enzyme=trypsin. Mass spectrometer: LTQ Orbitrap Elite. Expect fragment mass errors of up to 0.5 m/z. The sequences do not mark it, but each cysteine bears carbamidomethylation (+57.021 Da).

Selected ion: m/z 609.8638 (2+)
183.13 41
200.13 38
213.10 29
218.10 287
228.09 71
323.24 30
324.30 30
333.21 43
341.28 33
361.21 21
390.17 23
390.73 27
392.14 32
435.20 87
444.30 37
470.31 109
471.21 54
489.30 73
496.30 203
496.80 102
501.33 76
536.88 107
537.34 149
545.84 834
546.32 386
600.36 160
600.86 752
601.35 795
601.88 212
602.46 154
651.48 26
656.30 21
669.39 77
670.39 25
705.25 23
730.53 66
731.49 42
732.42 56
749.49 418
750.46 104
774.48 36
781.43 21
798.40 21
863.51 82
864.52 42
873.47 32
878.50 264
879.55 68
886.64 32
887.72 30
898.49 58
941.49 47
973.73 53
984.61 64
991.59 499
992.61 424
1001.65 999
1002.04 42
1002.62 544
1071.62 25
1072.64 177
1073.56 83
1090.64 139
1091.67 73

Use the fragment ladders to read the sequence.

The precursor, m/z 609.8638 with charge state 2+, has neutral mass 1217.713 Da.

The y series is read from the C-terminus and starts from water plus a proton (19.018):
y2 218.10: +199.08 = a gap consistent with A + K/Q
y3 333.21: +115.11 = D
y4 489.30: +156.09 = R
y6 749.49: +260.19 = a gap consistent with E + M, or F + L/I, or L/I + M(+15.99), or P + Y
y7 878.50: +129.01 = E
y8 991.59: +113.09 = L/I
y9 1090.64: +99.05 = V
Taking the last y ion from MH+ leaves 128.08 = K/Q

Starting from a proton (1.007), the b series reads from the N-terminus:
b2 228.09: +227.08 = a gap consistent with A + R, or K/Q + V, or L/I + N
b3 341.28: +113.19 = L/I
b4 470.31: +129.03 = E
b6 730.53: +260.22 = a gap consistent with E + M, or F + L/I, or L/I + M(+15.99), or P + Y
b7 886.64: +156.11 = R
b8 1001.65: +115.01 = D
b9 1072.64: +70.99 = A
Spacing between the final b ion and MH+ minus water: 128.07 = K/Q

The steps fix (K/Q)VLE{260.22}RDA(K/Q), where a mass stands for residues that they leave open. Each L may be isoleucine.

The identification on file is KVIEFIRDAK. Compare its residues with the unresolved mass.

FI weighs 260.152, for the gap of 260.22.
The peptide's calculated mass is 1217.713 Da.

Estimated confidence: very strong
Fragment annotation: {"218.10": "y2", "228.09": "b2", "323.24": "b3-H2O", "333.21": "y3", "341.28": "b3", "470.31": "b4", "489.30": "y4", "496.30": "y8^2", "536.88": "b9^2 or y9-H2O^2", "545.84": "y9^2", "600.36": "b5-NH3", "601.35": "prec-H2O^2", "730.53": "b6", "732.42": "y6-NH3", "749.49": "y6", "750.46": "y6 13C", "878.50": "y7", "879.55": "y7 13C", "886.64": "b7", "984.61": "b8-NH3", "991.59": "y8", "1001.65": "b8", "1072.64": "b9", "1073.56": "b9 13C", "1090.64": "y9", "1091.67": "y9 13C"}